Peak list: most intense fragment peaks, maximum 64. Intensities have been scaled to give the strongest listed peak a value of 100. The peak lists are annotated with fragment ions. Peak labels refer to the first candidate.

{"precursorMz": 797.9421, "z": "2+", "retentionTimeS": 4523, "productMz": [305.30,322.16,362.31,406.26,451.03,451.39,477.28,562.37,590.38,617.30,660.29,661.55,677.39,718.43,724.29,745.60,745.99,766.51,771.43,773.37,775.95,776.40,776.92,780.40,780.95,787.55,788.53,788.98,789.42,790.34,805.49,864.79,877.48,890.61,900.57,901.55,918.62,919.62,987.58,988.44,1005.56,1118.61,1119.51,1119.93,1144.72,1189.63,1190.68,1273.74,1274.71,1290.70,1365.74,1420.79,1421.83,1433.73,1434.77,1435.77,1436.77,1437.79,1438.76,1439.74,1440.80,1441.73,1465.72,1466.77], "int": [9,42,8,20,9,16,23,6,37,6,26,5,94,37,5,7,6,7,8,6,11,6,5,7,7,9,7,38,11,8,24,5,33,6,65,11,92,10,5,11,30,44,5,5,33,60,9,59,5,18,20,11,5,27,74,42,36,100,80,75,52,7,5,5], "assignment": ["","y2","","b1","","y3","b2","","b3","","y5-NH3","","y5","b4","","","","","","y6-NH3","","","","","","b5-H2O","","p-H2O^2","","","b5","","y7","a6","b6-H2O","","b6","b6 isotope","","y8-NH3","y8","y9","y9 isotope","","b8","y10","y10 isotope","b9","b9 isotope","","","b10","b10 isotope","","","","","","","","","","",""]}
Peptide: [+304.2071]-TALQSIPEEFR (almost certain)
Theoretical neutral mass: 1593.8687 Da
Mass error: +0.6 ppm
Bonds covered: 9 of 10
Neutral mass: 1593.870 Da
Stretches of unproven order: P7-E8

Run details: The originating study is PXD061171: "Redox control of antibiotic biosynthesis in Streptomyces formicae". The sample originates from Streptomyces formicae. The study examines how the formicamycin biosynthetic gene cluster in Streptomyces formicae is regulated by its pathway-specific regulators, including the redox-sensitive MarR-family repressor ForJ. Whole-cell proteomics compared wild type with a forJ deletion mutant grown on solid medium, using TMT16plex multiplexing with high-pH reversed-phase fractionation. The sample: material: whole-cell biomass; medium: SFM agar; time: 5 days growth. Proteolysis was carried out with trypsin. Run on Orbitrap Eclipse, fragmented with CID. Fragments were measured at unit resolution, so match them within 0.5 m/z.